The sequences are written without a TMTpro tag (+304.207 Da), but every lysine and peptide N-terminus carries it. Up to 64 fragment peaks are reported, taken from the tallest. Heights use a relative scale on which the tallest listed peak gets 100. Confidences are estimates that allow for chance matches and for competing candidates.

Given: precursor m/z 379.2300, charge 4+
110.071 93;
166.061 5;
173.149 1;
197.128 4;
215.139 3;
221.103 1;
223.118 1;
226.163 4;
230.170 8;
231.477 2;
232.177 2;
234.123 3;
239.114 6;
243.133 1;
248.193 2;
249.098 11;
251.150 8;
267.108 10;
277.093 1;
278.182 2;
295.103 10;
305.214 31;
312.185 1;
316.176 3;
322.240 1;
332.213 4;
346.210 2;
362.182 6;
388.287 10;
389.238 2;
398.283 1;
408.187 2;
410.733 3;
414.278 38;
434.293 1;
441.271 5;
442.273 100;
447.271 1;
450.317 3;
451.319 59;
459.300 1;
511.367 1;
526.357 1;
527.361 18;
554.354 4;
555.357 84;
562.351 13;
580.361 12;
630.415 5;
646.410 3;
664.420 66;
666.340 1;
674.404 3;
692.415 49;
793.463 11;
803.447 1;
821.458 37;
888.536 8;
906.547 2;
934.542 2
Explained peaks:
y1 +K: 451.319
y1++: 226.163
y2 +E: 580.361
b1 +H: 442.273
b2 +I: 555.357
b2++: 278.182
b3 +H: 692.415
b3+++: 231.477
b4 +E: 821.458
b5 +L: 934.542
b5+++: 312.185
y1-NH3: 434.293
y2-H2O: 562.351
b3-H2O: 674.404
b4-H2O: 803.447
a1: 414.278
a2: 527.361
a3: 664.420
a4: 793.463
a5: 906.547
internal-EL-CO: 215.139
internal-HE-CO: 239.114
internal-EL: 243.133
internal-HE-H2O: 249.098
internal-IH: 251.150
internal-HE: 267.108
Imm-H: 110.071
tag ion: 305.214
Top candidate: HIHELEK
Confidence: confident
Modifications: only the fixed ones; Monoisotopic mass: 1512.8910 Da; Precursor error: -0.0 ppm; Explained intensity: 86%; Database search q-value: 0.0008; Stretches of unproven order: none

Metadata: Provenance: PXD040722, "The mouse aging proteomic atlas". The biological source of the sample is Mus musculus. The sample: strain: C57BL/6J; genotype: wild type; mixed in run: ages 6, 15, 24 and 30 months. Cleavage enzyme: trypsin. The peptides were measured on Orbitrap Fusion Lumos.